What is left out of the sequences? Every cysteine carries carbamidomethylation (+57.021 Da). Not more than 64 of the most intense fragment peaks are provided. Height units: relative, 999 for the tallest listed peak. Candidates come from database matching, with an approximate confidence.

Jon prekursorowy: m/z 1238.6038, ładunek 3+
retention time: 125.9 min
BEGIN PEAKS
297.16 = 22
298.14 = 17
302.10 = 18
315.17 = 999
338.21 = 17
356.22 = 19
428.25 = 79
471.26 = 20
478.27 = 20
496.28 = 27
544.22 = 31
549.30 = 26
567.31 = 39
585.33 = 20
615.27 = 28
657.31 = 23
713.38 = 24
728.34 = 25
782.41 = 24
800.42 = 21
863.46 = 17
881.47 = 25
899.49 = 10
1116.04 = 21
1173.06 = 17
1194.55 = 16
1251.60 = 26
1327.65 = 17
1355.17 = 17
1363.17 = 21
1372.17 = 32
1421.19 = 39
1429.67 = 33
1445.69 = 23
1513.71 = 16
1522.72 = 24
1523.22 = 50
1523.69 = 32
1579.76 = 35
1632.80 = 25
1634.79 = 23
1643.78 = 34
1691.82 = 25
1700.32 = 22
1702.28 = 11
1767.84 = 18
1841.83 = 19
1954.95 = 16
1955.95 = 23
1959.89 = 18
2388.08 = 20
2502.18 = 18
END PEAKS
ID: EILGTAQSVGCTIDGQHPHDIIESIAN[Deamidated]GEIEIPAQ (likely, 80%) or something unlisted (long shot, 20%)
Observed mass: 3712.790 Da
Ion assignments: 315.17 (y3) | 428.25 (y4) | 1523.22 (b29^2+i) | 567.31 (b6-18) | 1421.19 (b27-17^2) | 1643.78 (b31^2) | 1429.67 (b27^2) | 1372.17 (b26^2) | 496.28 (b5-18) | 1691.82 (b32-17^2) | 881.47 (b9-18) | 713.38 (b7) | 782.41 (b8-18) | 1522.72 (b29^2) | 1634.79 (b31-18^2) | 1445.69 (b14) | 297.16 (y3-18) | 1700.32 (b32^2) | 1363.17 (b26-18^2) | 800.42 (b8) | 585.33 (b6) | 356.22 (b3) | 302.10 (internal N[Deamidated]GE) | 1767.84 (b17) | 338.21 (b3-18) | 1327.65 (b25-18^2) | 298.14 (y3-17) | 1513.71 (b29-18^2) | 899.49 (b9)

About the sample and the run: The sample under study is from Caenorhabditis elegans. Proteolytic enzyme: trypsin. Instrument and fragmentation method: Q Exactive HF, HCD.